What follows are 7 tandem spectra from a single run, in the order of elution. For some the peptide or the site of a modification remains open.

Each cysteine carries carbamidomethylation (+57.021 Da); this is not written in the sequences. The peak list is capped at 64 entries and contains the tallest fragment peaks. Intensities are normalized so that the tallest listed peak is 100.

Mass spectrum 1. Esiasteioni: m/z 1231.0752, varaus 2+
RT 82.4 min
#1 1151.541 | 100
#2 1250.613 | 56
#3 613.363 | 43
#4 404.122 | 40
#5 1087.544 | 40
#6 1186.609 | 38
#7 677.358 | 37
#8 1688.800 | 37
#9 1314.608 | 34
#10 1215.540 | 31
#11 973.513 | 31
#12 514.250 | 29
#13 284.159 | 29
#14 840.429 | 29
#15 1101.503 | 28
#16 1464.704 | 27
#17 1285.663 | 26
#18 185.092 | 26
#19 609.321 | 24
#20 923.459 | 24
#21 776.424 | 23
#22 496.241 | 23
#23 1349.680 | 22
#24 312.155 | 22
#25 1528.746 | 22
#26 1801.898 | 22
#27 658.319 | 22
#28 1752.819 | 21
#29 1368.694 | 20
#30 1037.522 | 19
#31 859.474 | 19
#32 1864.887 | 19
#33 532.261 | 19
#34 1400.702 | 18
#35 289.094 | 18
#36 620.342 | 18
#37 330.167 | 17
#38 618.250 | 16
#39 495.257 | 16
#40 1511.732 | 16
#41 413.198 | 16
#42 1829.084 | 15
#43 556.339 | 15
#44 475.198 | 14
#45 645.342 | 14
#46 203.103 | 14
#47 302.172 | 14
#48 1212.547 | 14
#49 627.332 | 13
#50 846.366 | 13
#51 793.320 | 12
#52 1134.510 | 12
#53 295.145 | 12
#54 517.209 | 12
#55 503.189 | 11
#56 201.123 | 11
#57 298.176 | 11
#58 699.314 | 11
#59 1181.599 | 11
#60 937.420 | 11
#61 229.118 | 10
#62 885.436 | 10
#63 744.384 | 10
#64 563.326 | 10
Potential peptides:
1. TTVETLCQDVVNNM[Oxidation]YGGGM[Oxidation]IVK, 0.99
Chemical formula: C102H169N27O37S3 | Precursor mass error: +1.0 ppm | Intensity explained: 54% | Backbone bonds with an ion: 11 of 21 | Observed mass: 2460.136 Da
Assigned peaks:
#1 1151.541 | 100 y11-CH4SO
#2 1250.613 | 56 y12-CH4SO
#3 613.363 | 43 y7-CH4SO
#4 404.122 | 40 internal CQD
#5 1087.544 | 40 ?
#6 1186.609 | 38 ?
#7 677.358 | 37 y7
#8 1688.800 | 37 ?
#9 1314.608 | 34 y12
#10 1215.540 | 31 y11
#11 973.513 | 31 ?
#12 514.250 | 29 b5-H2O
#13 284.159 | 29 b3-H2O
#14 840.429 | 29 y8
#15 1101.503 | 28 y10
#16 1464.704 | 27 y14-CH4SO
#17 1285.663 | 26 ?
#18 185.092 | 26 b2-H2O
#19 609.321 | 24 ?
#20 923.459 | 24 y9-CH4SO
#21 776.424 | 23 y8-CH4SO
#22 496.241 | 23 ?
#23 1349.680 | 22 y13-CH4SO
#24 312.155 | 22 internal TVE-H2O
#25 1528.746 | 22 ?
#26 1801.898 | 22 ?
#27 658.319 | 22 ?
#28 1752.819 | 21 ?
#29 1368.694 | 20 ?
#30 1037.522 | 19 ?
#31 859.474 | 19 ?
#32 1864.887 | 19 ?
#33 532.261 | 19 b5
#34 1400.702 | 18 ?
#35 289.094 | 18 ?
#36 620.342 | 18 y6
#37 330.167 | 17 internal TVE
#38 618.250 | 16 ?
#39 495.257 | 16 ?
#40 1511.732 | 16 ?
#41 413.198 | 16 b4-H2O
#42 1829.084 | 15 ?
#43 556.339 | 15 ?
#44 475.198 | 14 internal VNNM[Oxidation]
#45 645.342 | 14 b6
#46 203.103 | 14 b2
#47 302.172 | 14 b3
#48 1212.547 | 14 ?
#49 627.332 | 13 b6-H2O
#50 846.366 | 13 ?
#51 793.320 | 12 ?
#52 1134.510 | 12 ?
#53 295.145 | 12 ?
#54 517.209 | 12 internal LCQD
#55 503.189 | 11 internal CQDV
#56 201.123 | 11 ?
#57 298.176 | 11 ?
#58 699.314 | 11 ?
#59 1181.599 | 11 ?
#60 937.420 | 11 ?
#61 229.118 | 10 ?
#62 885.436 | 10 ?
#63 744.384 | 10 ?
#64 563.326 | 10 y5

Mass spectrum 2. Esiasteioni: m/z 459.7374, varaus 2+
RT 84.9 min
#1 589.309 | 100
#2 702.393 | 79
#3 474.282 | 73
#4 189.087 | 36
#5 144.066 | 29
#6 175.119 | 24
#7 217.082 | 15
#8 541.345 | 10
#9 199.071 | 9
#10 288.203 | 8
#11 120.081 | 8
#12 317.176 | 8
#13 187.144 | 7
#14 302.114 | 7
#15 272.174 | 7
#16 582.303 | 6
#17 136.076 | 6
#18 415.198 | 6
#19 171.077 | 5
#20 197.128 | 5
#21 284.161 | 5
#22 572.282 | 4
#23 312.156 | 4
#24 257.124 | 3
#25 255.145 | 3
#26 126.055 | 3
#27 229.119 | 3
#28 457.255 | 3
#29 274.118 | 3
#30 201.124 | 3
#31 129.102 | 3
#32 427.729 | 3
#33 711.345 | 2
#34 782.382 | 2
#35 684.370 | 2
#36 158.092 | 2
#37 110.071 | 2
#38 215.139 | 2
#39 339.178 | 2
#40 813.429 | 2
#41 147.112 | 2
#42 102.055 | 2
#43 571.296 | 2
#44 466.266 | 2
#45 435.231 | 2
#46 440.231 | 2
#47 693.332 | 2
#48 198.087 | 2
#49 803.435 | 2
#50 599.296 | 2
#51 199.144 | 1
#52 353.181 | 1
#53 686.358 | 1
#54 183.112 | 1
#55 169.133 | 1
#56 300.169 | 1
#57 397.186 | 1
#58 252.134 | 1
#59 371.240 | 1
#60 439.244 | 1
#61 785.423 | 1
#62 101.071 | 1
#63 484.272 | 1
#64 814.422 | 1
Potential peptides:
1. DTLDWLR, 0.98
Chemical formula: C41H63N11O13 | Precursor mass error: -0.5 ppm | Intensity explained: 75% | Backbone bonds with an ion: 6 of 6 | Observed mass: 917.460 Da
Assigned peaks:
#1 589.309 | 100 y4
#2 702.393 | 79 y5
#3 474.282 | 73 y3
#4 189.087 | 36 a2
#5 144.066 | 29 ?
#6 175.119 | 24 y1
#7 217.082 | 15 b2
#8 541.345 | 10 ?
#9 199.071 | 9 b2-H2O
#10 288.203 | 8 y2
#11 120.081 | 8 ?
#12 317.176 | 8 ?
#13 187.144 | 7 internal TL-CO
#14 302.114 | 7 internal DW
#15 272.174 | 7 internal WL-CO
#16 582.303 | 6 ?
#17 136.076 | 6 ?
#18 415.198 | 6 internal LDW
#19 171.077 | 5 ?
#20 197.128 | 5 internal TL-H2O
#21 284.161 | 5 ?
#22 572.282 | 4 y4-NH3
#23 312.156 | 4 b3-H2O
#24 257.124 | 3 ?
#25 255.145 | 3 ?
#26 126.055 | 3 ?
#27 229.119 | 3 internal LD
#28 457.255 | 3 y3-NH3
#29 274.118 | 3 internal DW-CO
#30 201.124 | 3 internal LD-CO
#31 129.102 | 3 ?
#32 427.729 | 3 ?
#33 711.345 | 2 ?
#34 782.382 | 2 ?
#35 684.370 | 2 ?
#36 158.092 | 2 y1-NH3
#37 110.071 | 2 ?
#38 215.139 | 2 internal TL
#39 339.178 | 2 ?
#40 813.429 | 2 ?
#41 147.112 | 2 ?
#42 102.055 | 2 ?
#43 571.296 | 2 y4-H2O
#44 466.266 | 2 ?
#45 435.231 | 2 ?
#46 440.231 | 2 ?
#47 693.332 | 2 ?
#48 198.087 | 2 ?
#49 803.435 | 2 y6
#50 599.296 | 2 ?
#51 199.144 | 1 ?
#52 353.181 | 1 ?
#53 686.358 | 1 ?
#54 183.112 | 1 ?
#55 169.133 | 1 ?
#56 300.169 | 1 internal WL
#57 397.186 | 1 ?
#58 252.134 | 1 ?
#59 371.240 | 1 ?
#60 439.244 | 1 ?
#61 785.423 | 1 y6-H2O
#62 101.071 | 1 ?
#63 484.272 | 1 ?
#64 814.422 | 1 ?

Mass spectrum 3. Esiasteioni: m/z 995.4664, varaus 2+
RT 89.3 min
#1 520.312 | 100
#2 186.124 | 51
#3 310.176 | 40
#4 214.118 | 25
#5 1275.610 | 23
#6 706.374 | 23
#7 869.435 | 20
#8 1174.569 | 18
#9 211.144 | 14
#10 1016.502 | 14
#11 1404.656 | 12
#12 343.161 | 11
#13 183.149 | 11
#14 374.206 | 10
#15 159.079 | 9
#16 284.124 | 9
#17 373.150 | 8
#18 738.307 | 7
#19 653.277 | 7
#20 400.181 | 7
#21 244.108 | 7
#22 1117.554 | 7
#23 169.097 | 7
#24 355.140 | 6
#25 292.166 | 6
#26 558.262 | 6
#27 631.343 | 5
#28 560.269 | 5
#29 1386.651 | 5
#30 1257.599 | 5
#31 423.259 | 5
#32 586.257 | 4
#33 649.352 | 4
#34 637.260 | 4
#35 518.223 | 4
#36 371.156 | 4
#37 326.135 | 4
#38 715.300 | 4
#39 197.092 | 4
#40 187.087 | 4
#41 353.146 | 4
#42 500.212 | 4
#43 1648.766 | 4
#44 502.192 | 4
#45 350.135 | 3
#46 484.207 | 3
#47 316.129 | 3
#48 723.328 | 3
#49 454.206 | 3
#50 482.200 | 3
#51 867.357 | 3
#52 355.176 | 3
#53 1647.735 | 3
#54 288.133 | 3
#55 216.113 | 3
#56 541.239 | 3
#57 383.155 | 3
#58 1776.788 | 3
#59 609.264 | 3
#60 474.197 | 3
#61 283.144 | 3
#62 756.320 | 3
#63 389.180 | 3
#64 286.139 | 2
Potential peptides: no reliable match
Observed mass: 1988.918 Da

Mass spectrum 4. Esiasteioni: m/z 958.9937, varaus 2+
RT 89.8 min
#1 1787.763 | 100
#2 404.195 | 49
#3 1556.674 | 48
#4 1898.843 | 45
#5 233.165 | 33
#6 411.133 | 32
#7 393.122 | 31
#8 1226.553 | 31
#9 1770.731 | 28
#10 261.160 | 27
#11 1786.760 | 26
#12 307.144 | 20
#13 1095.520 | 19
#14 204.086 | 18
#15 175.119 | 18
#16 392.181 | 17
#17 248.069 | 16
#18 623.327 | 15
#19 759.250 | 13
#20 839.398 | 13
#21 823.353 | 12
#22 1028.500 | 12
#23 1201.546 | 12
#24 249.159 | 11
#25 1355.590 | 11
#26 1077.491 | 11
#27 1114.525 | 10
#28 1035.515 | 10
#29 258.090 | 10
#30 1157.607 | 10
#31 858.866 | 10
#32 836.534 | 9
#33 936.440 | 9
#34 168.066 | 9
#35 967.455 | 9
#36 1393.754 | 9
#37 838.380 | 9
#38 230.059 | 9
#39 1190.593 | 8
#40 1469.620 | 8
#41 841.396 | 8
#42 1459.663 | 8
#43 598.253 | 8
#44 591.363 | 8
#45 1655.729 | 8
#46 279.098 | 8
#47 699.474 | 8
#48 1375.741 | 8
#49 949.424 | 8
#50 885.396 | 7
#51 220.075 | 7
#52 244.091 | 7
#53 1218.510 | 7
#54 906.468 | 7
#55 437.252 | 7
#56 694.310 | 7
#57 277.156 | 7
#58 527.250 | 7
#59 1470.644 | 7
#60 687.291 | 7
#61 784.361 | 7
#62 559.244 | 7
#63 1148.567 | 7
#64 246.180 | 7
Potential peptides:
1. CSYLEDEALHQLVLVK, 0.90
Chemical formula: C85H137N21O27S | Precursor mass error: +0.8 ppm | Intensity explained: 15% | Backbone bonds with an ion: 7 of 15 | Observed mass: 1915.973 Da
Assigned peaks:
#1 1787.763 | 100 ?
#2 404.195 | 49 ?
#3 1556.674 | 48 ?
#4 1898.843 | 45 ?
#5 233.165 | 33 ?
#6 411.133 | 32 b3
#7 393.122 | 31 b3-H2O
#8 1226.553 | 31 ?
#9 1770.731 | 28 ?
#10 261.160 | 27 ?
#11 1786.760 | 26 ?
#12 307.144 | 20 ?
#13 1095.520 | 19 ?
#14 204.086 | 18 ?
#15 175.119 | 18 ?
#16 392.181 | 17 ?
#17 248.069 | 16 b2
#18 623.327 | 15 ?
#19 759.250 | 13 ?
#20 839.398 | 13 ?
#21 823.353 | 12 ?
#22 1028.500 | 12 ?
#23 1201.546 | 12 ?
#24 249.159 | 11 ?
#25 1355.590 | 11 ?
#26 1077.491 | 11 ?
#27 1114.525 | 10 ?
#28 1035.515 | 10 ?
#29 258.090 | 10 ?
#30 1157.607 | 10 ?
#31 858.866 | 10 ?
#32 836.534 | 9 y7
#33 936.440 | 9 ?
#34 168.066 | 9 ?
#35 967.455 | 9 ?
#36 1393.754 | 9 y12
#37 838.380 | 9 ?
#38 230.059 | 9 b2-H2O
#39 1190.593 | 8 ?
#40 1469.620 | 8 ?
#41 841.396 | 8 ?
#42 1459.663 | 8 b12
#43 598.253 | 8 ?
#44 591.363 | 8 ?
#45 1655.729 | 8 ?
#46 279.098 | 8 ?
#47 699.474 | 8 y6
#48 1375.741 | 8 y12-H2O
#49 949.424 | 8 ?
#50 885.396 | 7 ?
#51 220.075 | 7 a2
#52 244.091 | 7 ?
#53 1218.510 | 7 b10
#54 906.468 | 7 ?
#55 437.252 | 7 ?
#56 694.310 | 7 ?
#57 277.156 | 7 ?
#58 527.250 | 7 ?
#59 1470.644 | 7 ?
#60 687.291 | 7 ?
#61 784.361 | 7 ?
#62 559.244 | 7 ?
#63 1148.567 | 7 ?
#64 246.180 | 7 y2

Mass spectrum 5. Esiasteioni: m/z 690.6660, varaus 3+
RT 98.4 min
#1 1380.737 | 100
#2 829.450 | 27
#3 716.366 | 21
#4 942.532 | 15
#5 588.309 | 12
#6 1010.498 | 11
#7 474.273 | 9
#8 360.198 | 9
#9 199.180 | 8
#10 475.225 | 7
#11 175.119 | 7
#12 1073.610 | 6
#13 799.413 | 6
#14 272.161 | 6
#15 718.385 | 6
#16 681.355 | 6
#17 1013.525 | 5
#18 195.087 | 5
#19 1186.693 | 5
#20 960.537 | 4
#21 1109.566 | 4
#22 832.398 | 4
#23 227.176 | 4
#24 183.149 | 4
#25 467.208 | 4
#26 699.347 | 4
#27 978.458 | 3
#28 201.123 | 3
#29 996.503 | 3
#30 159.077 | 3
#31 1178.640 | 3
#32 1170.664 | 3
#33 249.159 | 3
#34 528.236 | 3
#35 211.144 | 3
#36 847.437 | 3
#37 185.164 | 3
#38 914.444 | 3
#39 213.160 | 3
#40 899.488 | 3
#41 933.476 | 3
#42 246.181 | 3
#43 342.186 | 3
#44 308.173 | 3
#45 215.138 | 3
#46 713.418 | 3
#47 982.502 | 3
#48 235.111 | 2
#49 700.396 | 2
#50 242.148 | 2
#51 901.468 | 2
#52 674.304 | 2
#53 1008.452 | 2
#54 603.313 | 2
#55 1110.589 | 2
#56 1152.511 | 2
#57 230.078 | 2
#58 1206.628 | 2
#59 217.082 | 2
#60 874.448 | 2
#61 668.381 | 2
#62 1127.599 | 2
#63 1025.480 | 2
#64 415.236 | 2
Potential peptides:
1. MPIFGLGTFQM[Oxidation]NNEPMVK, 0.90
Chemical formula: C92H144N22O26S3 | Precursor mass error: -1.1 ppm | Intensity explained: 16% | Backbone bonds with an ion: 6 of 17 | Observed mass: 2068.976 Da
Assigned peaks:
#1 1380.737 | 100 ?
#2 829.450 | 27 ?
#3 716.366 | 21 b7
#4 942.532 | 15 ?
#5 588.309 | 12 ?
#6 1010.498 | 11 ?
#7 474.273 | 9 y4
#8 360.198 | 9 y3-NH3
#9 199.180 | 8 ?
#10 475.225 | 7 ?
#11 175.119 | 7 ?
#12 1073.610 | 6 ?
#13 799.413 | 6 b8-H2O
#14 272.161 | 6 ?
#15 718.385 | 6 ?
#16 681.355 | 6 ?
#17 1013.525 | 5 ?
#18 195.087 | 5 ?
#19 1186.693 | 5 ?
#20 960.537 | 4 ?
#21 1109.566 | 4 ?
#22 832.398 | 4 ?
#23 227.176 | 4 ?
#24 183.149 | 4 ?
#25 467.208 | 4 ?
#26 699.347 | 4 y6-H2O
#27 978.458 | 3 y8
#28 201.123 | 3 ?
#29 996.503 | 3 ?
#30 159.077 | 3 ?
#31 1178.640 | 3 ?
#32 1170.664 | 3 ?
#33 249.159 | 3 ?
#34 528.236 | 3 ?
#35 211.144 | 3 ?
#36 847.437 | 3 ?
#37 185.164 | 3 ?
#38 914.444 | 3 y8-CH4SO
#39 213.160 | 3 ?
#40 899.488 | 3 ?
#41 933.476 | 3 ?
#42 246.181 | 3 y2
#43 342.186 | 3 b3
#44 308.173 | 3 ?
#45 215.138 | 3 ?
#46 713.418 | 3 ?
#47 982.502 | 3 ?
#48 235.111 | 2 ?
#49 700.396 | 2 ?
#50 242.148 | 2 ?
#51 901.468 | 2 ?
#52 674.304 | 2 ?
#53 1008.452 | 2 ?
#54 603.313 | 2 y5
#55 1110.589 | 2 ?
#56 1152.511 | 2 ?
#57 230.078 | 2 ?
#58 1206.628 | 2 ?
#59 217.082 | 2 ?
#60 874.448 | 2 ?
#61 668.381 | 2 ?
#62 1127.599 | 2 ?
#63 1025.480 | 2 ?
#64 415.236 | 2 ?
Apparently also in the isolation window: ILTATVDNANILLQIDNAR (3+), giving 175.119: y1, 227.176: b2, 475.225: y4, 588.309: y5, 829.450: y7, 942.532: y8, 1013.525: b10

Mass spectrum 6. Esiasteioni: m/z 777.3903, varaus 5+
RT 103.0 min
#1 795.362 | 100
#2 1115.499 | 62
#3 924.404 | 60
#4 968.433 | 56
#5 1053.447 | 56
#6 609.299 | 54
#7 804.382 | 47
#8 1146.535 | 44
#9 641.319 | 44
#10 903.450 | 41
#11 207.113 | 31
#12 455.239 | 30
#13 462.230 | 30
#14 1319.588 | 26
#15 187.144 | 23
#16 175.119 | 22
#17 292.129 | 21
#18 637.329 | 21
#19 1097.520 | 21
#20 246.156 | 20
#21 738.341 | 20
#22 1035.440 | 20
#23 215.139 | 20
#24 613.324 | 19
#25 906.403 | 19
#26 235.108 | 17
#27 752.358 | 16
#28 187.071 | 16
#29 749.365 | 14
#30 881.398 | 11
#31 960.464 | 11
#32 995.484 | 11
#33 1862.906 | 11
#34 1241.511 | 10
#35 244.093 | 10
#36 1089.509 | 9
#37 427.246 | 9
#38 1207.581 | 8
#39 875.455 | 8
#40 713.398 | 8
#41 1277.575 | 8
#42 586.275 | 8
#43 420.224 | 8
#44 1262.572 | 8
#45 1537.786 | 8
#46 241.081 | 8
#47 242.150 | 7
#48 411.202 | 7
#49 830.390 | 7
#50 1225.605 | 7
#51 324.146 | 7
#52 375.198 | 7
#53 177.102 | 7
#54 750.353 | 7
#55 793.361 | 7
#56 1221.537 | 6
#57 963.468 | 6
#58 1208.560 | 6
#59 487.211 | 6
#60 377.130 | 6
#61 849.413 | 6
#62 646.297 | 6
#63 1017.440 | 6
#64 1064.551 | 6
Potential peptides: unassigned
Observed mass: 3881.915 Da
Seems to contain ions of: AFVHWYVGEGMEEGEFSEAR (3+), giving 175.119: y1, 246.156: y2, 375.198: y3, 455.239: b4, 462.230: y4, 609.299: y5, 641.319: b5, 738.341: y6, 795.362: y7, 804.382: b6, 903.450: b7, 924.404: y8, 1053.447: y9, 1089.509: b9, 1146.535: b10, 1241.511: y11, 1277.575: b11

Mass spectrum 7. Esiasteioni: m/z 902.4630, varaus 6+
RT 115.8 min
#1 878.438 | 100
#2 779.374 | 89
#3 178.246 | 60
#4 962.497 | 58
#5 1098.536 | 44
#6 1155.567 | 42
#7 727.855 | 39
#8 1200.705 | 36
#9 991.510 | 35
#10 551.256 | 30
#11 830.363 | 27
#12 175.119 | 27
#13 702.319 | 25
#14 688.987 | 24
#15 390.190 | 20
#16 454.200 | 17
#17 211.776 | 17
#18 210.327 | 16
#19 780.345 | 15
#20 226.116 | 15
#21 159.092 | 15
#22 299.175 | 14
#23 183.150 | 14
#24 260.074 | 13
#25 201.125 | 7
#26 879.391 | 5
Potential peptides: unidentified
Observed mass: 5408.734 Da

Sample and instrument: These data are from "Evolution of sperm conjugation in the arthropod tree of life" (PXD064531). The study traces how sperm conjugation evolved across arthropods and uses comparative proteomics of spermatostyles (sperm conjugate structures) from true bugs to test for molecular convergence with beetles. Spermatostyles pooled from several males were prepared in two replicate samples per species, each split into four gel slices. Experimental condition: organism: Cuerna striata; material: spermatostyles (pooled from several males); extract: SDS-PAGE gel slice, in-gel tryptic digest; fraction: gel slice 4. Peptides were generated by digestion with trypsin. Instrument for these spectra: Orbitrap Fusion Lumos.